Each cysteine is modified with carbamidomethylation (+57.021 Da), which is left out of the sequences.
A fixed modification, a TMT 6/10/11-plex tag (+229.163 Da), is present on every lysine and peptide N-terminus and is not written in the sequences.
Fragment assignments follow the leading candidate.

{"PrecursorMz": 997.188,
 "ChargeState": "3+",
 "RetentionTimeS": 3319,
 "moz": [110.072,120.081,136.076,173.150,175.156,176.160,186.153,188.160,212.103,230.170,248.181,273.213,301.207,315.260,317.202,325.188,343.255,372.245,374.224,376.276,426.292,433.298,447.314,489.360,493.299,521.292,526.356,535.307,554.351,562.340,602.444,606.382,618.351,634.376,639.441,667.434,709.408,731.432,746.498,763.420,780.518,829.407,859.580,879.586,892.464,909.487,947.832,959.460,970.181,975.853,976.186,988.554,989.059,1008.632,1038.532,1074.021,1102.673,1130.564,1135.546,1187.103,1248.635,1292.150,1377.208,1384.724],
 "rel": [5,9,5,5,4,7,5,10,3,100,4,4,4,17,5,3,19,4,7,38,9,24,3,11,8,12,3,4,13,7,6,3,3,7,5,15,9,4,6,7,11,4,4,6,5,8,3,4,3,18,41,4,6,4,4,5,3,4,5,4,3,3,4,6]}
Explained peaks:
imm F 120.081
imm Y 136.076
whole tag 230.170
a1 315.260
b1 343.255
y1 376.276
b2-CH4SO 426.292
y2 433.298
b3-CH4SO 554.351
y3 562.340
b3 618.351
b4-CH4SO 667.434
y4 709.408
b4 731.432
b5-CH4SO 780.518
b6-CH4SO 879.586
y6-NH3 892.464
y6 909.487
y14^2 959.460
parent-CH4SO^3 975.853
parent-CH4SO^3 isotope 976.186
b7-CH4SO 1008.632
y7 1038.532
y8-H2O 1135.546
Rank 1: LM[Oxidation]QLIVENFPSYRDEAEFEGK - near certain, 99%
Modified residues: oxidation on M2
Formula: C129[13C]8H211N29[15N]2O41S
Bonds covered: 10 of 20
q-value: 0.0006
Neutral mass: 2988.542 Da
Stretches of unproven order: M2-Q3, I5-E7, N8-D14, A16-E17

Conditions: The sample material stems from Mus musculus. Recorded for this sample: strain: C57BL/6 background; material: tibialis anterior muscle; health: mixed: healthy and Duchenne muscular dystrophy models; time: 16 weeks of age; multiplexed genotypes: wild type, mdx, mdx52 (3 mice each); fraction: IEF fraction 39. Digest: trypsin. Mass spectrometer: Q Exactive. Fragmentation method: HCD.